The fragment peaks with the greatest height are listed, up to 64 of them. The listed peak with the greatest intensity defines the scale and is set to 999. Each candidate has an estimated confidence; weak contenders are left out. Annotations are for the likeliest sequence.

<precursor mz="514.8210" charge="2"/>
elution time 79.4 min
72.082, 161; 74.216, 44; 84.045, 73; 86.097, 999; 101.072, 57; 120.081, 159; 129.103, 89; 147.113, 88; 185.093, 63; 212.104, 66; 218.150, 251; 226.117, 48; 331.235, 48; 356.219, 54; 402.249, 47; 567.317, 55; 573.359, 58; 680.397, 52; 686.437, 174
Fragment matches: {"147.113": "y1", "218.150": "y2", "331.235": "y3", "573.359": "y5", "686.437": "y6", "129.103": "y1-H2O", "212.104": "b2-H2O", "567.317": "b5-H2O", "680.397": "b6-H2O", "101.072": "a1", "356.219": "int. ILE", "84.045": "imm E-H2O", "86.097": "imm L/I"}
Interpretation: QTILELIAK (99%)
Mods: none | Chemical formula: C47H85N11O14 | Error: -0.3 ppm | Explained intensity: 80% | Bond coverage: 5 of 8 | Residues whose order the peaks leave open: Q1-I3, E5-L6

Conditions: Source organism: Microbacterium sp. Recorded for this sample: strain: HG3. The proteins had been digested by trypsin. Mass spectrometer used: Q Exactive HF.